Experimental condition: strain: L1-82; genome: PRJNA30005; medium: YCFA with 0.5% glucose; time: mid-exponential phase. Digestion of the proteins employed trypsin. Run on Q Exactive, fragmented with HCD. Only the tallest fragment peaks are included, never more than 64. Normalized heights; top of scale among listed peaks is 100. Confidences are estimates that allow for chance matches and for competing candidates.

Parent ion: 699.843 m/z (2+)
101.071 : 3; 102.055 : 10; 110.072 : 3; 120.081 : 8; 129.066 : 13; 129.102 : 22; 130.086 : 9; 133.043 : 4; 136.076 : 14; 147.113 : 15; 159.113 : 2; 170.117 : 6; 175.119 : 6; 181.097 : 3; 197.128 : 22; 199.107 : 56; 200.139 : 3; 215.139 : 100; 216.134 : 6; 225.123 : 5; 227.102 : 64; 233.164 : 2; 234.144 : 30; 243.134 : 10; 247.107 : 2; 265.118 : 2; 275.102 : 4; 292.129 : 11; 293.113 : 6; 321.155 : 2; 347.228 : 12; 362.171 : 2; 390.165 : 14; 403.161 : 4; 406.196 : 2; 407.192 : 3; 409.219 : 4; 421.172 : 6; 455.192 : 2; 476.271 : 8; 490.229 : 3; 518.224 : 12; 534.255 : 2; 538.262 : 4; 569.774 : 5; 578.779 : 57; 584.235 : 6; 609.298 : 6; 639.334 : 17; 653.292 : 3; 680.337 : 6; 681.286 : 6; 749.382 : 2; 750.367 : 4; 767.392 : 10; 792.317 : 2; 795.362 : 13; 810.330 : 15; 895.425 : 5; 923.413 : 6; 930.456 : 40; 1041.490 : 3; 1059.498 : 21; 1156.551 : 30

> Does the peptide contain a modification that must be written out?
Modifications to report: none.

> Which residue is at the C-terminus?
That is lysine (K).

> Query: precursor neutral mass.
The m/z less the proton mass (1.00728), all multiplied by 2, is 1397.671 Da.

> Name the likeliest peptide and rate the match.
EIPEYQYEISK, firm, 99%

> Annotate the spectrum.
215.139	a2
227.102	internal-PE
578.779	y9^2
199.107	internal-PE-28
930.456	y7
234.144	y2
1156.551	y9
129.102	y1-18
1059.498	y8
639.334	y5
147.113	y1
810.330	internal-PEYQYE
390.165	internal-PEY
136.076	Y immonium
518.224	internal-PEYQ
347.228	y3
292.129	internal-YQ
767.392	y6
243.134	b2
102.055	a1
130.086	y1-17
476.271	y4
216.134	y2-18
681.286	internal-PEYQY
421.172	internal-EYQ
293.113	internal-EY
584.235	internal-EYQY
923.413	b7
569.774	y9-18^2
225.123	b2-18
750.367	y6-17
403.161	internal-EYQ-18
275.102	internal-EY-18
1041.490	y8-18
101.071	Q immonium
406.196	internal-YEI
749.382	y6-18
455.192	internal-YQY
265.118	internal-EY-28
534.255	internal-QYEI
Probably mixed in: AKEM(ox)IFTC(cam)DSVDAAEAYR/3 at m/z 698.32, with y1 175.119, b2 200.139, y3 409.219, y4 538.262, y5 609.298, y6 680.337, y7 795.362